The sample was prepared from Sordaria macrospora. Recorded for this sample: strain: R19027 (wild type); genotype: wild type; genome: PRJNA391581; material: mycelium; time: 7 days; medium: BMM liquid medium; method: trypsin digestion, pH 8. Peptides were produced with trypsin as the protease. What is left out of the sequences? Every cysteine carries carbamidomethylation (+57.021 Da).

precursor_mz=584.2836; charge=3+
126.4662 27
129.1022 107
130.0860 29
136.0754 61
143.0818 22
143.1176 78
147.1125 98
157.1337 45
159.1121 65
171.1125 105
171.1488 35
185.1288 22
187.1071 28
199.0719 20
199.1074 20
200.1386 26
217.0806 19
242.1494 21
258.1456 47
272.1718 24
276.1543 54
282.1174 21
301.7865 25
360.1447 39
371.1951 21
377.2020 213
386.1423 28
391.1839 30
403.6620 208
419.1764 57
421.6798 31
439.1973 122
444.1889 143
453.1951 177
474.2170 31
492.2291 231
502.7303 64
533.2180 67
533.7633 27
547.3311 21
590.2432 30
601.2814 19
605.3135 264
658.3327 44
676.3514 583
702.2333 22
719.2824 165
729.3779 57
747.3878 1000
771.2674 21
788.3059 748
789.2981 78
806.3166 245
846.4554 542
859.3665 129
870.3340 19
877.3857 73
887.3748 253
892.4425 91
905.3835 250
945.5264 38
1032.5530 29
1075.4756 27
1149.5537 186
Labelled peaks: 147.1125 is y_1 | 276.1543 is y_2 | 377.2020 is y_3 | 492.2291 is y_4 | 605.3135 is y_5 | 676.3514 is y_6 | 747.3878 is y_7 | 846.4554 is y_8 | 945.5264 is y_9 | 1032.5530 is y_10 | 282.1174 is b_3 | 419.1764 is b_4 | 533.2180 is b_5 | 590.2432 is b_6 | 719.2824 is b_7 | 360.1447 is b_7++ | 806.3166 is b_8 | 403.6620 is b_8++ | 905.3835 is b_9 | 453.1951 is b_9++ | 502.7303 is b_10++ | 129.1022 is y_1-H2O | 130.0860 is y_1-NH3 | 258.1456 is y_2-H2O | 474.2170 is y_4-H2O | 658.3327 is y_6-H2O | 729.3779 is y_7-H2O | 788.3059 is b_8-H2O | 789.2981 is b_8-NH3 | 887.3748 is b_9-H2O | 444.1889 is b_9-H2O++ | 391.1839 is a_4 | 877.3857 is a_9 | 143.0818 is AA internal | 143.1176 is VA-CO internal | 157.1337 is AL-CO internal | 159.1121 is SV-CO internal | 171.1125 is VA internal | 185.1288 is AL internal | 187.1071 is SV internal | 199.0719 is ES-H2O internal | 217.0806 is ES internal | 242.1494 is VAA internal
Best candidate: GSHHNGESVVAALDTEK, 99%
Modifications: none; Molecular formula: C72H115N23O28; Theoretical neutral mass: 1749.8282 Da; Precursor error: +0.4 ppm; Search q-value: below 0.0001; Taxon: Sordaria macrospora; Measured neutral mass: 1749.829 Da